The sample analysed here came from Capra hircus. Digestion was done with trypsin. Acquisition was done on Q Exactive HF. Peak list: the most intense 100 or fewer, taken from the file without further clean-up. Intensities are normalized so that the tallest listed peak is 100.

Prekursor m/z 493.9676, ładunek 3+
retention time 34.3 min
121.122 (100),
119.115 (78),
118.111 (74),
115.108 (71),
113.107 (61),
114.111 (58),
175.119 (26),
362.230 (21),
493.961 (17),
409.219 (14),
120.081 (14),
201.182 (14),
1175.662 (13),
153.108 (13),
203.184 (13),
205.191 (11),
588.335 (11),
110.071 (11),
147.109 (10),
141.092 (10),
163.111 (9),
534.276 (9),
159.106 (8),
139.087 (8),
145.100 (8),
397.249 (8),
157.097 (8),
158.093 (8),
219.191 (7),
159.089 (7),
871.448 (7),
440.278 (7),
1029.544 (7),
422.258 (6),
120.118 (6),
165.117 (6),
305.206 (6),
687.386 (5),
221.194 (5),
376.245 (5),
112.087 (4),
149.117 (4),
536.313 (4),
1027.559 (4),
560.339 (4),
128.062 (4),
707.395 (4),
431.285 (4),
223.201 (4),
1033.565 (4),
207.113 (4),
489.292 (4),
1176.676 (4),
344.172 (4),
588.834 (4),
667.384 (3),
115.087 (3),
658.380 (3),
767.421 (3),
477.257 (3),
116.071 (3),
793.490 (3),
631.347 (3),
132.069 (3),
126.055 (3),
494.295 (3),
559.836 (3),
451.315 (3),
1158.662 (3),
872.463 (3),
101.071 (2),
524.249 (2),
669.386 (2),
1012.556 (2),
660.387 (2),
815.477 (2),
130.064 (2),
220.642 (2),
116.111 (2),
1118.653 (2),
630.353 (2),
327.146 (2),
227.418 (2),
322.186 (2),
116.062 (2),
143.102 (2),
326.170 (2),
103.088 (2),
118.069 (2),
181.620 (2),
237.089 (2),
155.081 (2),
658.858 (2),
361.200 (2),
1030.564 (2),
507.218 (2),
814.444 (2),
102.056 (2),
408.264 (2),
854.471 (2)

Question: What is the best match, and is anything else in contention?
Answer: [+304.2054]-GPLDK[+304.2054]WR (85%)

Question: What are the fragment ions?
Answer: 175.119 y_1+; 361.200 y_2+; 793.490 y_3+; 397.249 y_3++; 1118.653 y_6+; 559.836 y_6++; 362.230 b_1+; 687.386 b_4+; 560.339 b_5++; 158.093 y_1-NH3+; 344.172 y_2-NH3+; 669.386 b_4-H2O+; 431.285 a_2+; 493.961 precursor+++; 326.170 internal-PLD; 112.087 imm R-NH3; 159.089 imm W; 113.107 reporter ion; 114.111 reporter ion; 115.108 reporter ion; 116.111 reporter ion; 118.111 reporter ion; 119.115 reporter ion; 120.118 reporter ion; 121.122 reporter ion; 494.295 precursor+++ isotope

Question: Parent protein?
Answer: Uncharacterized protein (LOC102180594, A0A452DZ01), residues 204 to 210; the same sequence is also encoded elsewhere (other genes: 6).

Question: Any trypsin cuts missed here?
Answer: No cut occurred after K5, so the count is 1.

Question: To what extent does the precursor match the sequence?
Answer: Theoretical m/z 493.9679; mass error -0.6 ppm.